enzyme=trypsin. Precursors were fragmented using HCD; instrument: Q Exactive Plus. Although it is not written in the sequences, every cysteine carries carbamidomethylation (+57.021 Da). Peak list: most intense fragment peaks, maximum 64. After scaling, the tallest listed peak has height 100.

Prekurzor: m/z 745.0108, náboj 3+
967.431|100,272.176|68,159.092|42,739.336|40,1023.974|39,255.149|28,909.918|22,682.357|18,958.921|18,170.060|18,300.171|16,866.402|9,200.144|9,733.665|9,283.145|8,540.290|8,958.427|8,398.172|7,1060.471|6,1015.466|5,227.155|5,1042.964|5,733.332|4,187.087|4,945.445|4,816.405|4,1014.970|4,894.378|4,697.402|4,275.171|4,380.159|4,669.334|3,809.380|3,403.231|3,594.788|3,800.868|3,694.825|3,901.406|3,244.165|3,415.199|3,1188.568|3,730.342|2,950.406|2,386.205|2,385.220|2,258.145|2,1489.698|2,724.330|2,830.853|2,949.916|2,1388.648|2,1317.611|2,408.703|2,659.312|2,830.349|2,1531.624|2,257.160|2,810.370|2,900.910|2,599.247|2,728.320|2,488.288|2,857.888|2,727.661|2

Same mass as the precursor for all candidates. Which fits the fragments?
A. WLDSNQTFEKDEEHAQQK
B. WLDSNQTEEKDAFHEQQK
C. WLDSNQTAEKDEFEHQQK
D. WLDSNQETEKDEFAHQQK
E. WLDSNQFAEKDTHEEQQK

C fits best. b and y ions with a match: 12 for A, 15 for B, 22 for C, 11 for D and 10 for E.

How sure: confident, 99%
Peak labels: 159.092 [immonium W] | 257.160 [y2-H2O] | 258.145 [y2-NH3] | 272.176 [a2] | 275.171 [y2] | 300.171 [b2] | 385.220 [y3-H2O] | 386.205 [y3-NH3] | 403.231 [y3] | 408.703 [y6^2] | 415.199 [b3] | 540.290 [y4] | 594.788 [y9^2] | 599.247 [b5-NH3] | 659.312 [y10^2] | 669.334 [y5] | 694.825 [y11^2] | 739.336 [parent-NH3^3] | 800.868 [y13-NH3^2] | 809.380 [y13^2] | 816.405 [y6] | 857.888 [y14-NH3^2] | 866.402 [y14^2] | 900.910 [y15-H2O^2] | 901.406 [y15-NH3^2] | 909.918 [y15^2] | 945.445 [y7] | 958.427 [y16-H2O^2] | 958.921 [y16-NH3^2] | 967.431 [y16^2] | 1014.970 [y17-H2O^2] | 1015.466 [y17-NH3^2] | 1023.974 [y17^2] | 1060.471 [y8] | 1188.568 [y9] | 1317.611 [y10] | 1388.648 [y11] | 1489.698 [y12]